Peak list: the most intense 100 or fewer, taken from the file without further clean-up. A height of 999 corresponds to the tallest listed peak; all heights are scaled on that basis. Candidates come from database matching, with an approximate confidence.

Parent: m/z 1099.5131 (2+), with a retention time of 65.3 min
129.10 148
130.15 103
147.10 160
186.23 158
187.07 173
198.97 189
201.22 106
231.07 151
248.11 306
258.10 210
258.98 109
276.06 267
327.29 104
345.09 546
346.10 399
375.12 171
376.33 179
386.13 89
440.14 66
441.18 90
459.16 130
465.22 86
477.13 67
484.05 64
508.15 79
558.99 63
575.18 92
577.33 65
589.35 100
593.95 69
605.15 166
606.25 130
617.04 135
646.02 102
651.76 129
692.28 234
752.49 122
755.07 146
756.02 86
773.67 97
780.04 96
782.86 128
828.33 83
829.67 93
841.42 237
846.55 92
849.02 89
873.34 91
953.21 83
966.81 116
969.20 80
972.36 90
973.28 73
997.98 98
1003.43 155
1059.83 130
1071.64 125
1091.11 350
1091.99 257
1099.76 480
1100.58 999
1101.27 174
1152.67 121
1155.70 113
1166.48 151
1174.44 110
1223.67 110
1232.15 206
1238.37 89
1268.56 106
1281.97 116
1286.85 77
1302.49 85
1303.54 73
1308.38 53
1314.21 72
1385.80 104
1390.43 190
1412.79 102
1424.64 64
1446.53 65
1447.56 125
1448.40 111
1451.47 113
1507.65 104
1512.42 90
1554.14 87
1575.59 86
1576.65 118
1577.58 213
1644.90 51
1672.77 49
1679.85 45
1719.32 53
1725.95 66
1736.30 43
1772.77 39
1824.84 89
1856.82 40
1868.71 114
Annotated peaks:
* 147.10 = y1 +K
* 345.09 = y3 +PT
* 508.15 = y4 +Y
* 692.28 = y6 +SP
* 1302.49 = y10
* 651.76 = y10++
* 1446.53 = y12 +GS
* 276.06 = b2 +QF
* 375.12 = b3 +V
* 129.10 = y1-H2O
* 231.07 = y2-NH3
* 258.10 = b2-H2O
* 459.16 = b4-NH3
* 1576.65 = b13-NH3
* 1672.77 = b14-H2O
* 248.11 = y2 or a2
* 605.15 = b5-H2O or y5
* 1575.59 = y13 or b13-H2O
* 1303.54 = y10 isotope
Top hit: QFVTFEGSHYFYSPYPTK
P(correct): 0.99
Theoretical neutral mass: 2197.0157 Da | Precursor error: -1.8 ppm | Matched intensity: 23% | Bonds covered: 8 of 17 | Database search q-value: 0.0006 | Precursor neutral mass: 2197.012 Da

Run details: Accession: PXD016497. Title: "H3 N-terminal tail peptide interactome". This one is from Xenopus laevis. Sample conditions: material: egg extract; extract: biotinylated H3.3 N-terminal tail peptide pull-down, streptavidin beads. Digestion enzyme: trypsin. MS/MS on Orbitrap Fusion, fragmentation by HCD. Fragment masses are of low resolution, good to about 0.5 m/z.